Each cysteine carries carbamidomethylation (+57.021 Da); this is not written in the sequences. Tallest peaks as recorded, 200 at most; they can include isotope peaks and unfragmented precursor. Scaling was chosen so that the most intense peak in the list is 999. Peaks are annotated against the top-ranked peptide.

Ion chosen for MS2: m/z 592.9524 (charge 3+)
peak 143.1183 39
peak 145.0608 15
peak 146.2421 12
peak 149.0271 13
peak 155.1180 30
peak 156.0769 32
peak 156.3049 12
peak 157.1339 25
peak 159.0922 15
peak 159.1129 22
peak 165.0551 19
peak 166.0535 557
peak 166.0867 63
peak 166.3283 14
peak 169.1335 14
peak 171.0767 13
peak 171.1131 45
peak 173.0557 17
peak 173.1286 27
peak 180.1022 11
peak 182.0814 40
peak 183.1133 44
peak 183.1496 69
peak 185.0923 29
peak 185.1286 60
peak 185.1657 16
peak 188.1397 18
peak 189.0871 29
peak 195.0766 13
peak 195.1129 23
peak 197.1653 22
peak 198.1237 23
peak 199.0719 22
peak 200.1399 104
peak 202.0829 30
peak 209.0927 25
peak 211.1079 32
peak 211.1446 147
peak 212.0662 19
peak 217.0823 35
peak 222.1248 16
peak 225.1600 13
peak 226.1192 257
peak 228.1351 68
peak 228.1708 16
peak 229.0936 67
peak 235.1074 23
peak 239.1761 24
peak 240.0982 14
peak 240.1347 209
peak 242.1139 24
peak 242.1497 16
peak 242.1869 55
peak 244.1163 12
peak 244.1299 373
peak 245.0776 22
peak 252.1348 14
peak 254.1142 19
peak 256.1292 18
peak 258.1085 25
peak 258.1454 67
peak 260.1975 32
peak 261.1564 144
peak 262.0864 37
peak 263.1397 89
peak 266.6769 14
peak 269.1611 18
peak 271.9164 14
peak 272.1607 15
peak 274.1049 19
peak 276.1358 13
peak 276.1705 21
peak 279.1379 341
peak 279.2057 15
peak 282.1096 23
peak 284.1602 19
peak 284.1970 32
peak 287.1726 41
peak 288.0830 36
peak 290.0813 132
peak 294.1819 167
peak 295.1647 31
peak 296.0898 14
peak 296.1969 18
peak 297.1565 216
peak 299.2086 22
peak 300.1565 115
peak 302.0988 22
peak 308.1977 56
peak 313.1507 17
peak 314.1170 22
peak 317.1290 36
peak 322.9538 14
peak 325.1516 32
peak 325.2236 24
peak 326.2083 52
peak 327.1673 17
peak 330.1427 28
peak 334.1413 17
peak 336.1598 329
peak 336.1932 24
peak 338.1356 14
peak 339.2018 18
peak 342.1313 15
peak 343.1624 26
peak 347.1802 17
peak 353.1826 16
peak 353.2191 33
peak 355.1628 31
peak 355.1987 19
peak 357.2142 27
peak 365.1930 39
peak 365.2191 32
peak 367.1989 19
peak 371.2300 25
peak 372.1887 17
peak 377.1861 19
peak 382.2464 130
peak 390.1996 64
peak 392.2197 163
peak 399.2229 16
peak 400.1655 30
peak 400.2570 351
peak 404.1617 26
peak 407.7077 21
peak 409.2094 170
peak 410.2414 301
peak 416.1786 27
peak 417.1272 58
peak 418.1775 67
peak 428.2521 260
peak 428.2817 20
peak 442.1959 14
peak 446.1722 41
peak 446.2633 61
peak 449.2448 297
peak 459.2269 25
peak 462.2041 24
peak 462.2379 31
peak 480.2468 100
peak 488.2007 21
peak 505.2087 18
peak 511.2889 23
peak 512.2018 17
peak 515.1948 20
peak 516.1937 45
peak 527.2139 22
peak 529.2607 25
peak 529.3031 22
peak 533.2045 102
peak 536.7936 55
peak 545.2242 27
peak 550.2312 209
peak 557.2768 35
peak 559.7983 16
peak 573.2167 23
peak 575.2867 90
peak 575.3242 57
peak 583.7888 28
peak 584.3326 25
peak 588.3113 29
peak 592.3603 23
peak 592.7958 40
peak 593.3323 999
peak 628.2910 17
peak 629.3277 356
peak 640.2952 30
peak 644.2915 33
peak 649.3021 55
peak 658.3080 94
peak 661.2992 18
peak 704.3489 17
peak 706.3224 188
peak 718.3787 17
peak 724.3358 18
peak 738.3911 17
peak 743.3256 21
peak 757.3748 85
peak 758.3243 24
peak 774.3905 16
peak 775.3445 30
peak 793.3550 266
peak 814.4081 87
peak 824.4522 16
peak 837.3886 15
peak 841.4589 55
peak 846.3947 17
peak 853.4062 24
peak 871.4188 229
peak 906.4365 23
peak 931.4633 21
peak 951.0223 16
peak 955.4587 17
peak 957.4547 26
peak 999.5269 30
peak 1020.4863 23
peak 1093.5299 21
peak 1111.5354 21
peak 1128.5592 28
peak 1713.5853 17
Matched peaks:
m/z 261.1564: y2+ +KN
m/z 390.1996: y3+ +E
m/z 550.2312: y4+ +C
m/z 649.3021: y5+ +V
m/z 325.1516: y5++
m/z 706.3224: y6+ +G
m/z 793.3550: y7+ +S
m/z 906.4365: y8+ +L
m/z 1020.4863: y9+ +N
m/z 242.1869: b2+ +LK
m/z 357.2142: b3+ +D
m/z 529.2607: b5+ +GD
m/z 658.3080: b6+ +E
m/z 757.3748: b7+ +V
m/z 871.4188: b8+ +N
m/z 1128.5592: b11+ +LSG
m/z 244.1299: y2-NH3+
m/z 372.1887: y3-H2O+
m/z 533.2045: y4-NH3+
m/z 775.3445: y7-H2O+
m/z 225.1600: b2-NH3+
m/z 339.2018: b3-H2O+
m/z 256.1292: b5-H2O++
m/z 640.2952: b6-H2O+
m/z 853.4062: b8-H2O+
m/z 1111.5354: b11-NH3+
m/z 240.1347: LSG-H2O internal
m/z 258.1454: LSG internal
m/z 288.0830: DGD internal
m/z 302.0988: GDE internal
m/z 317.1290: GVC internal
m/z 343.1624: EVN internal
m/z 400.1655: CEK-H2O internal
m/z 404.1617: SGVC internal
m/z 416.1786: KDGD internal
m/z 417.1272: DGDE internal
m/z 418.1775: CEK internal
m/z 446.1722: GVCE internal
Sequence: LKDGDEVNLSGVCEKN (99%)
Modifications: only the fixed ones
Theoretical neutral mass: 1775.8360 Da
Intensity explained: 23%
Termini: one end was not made by the enzyme
Order taken from the database: L1-K2, G4-D5, K15-N16

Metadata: Sample source (organism): Caenorhabditis elegans. Protease: chymotrypsin.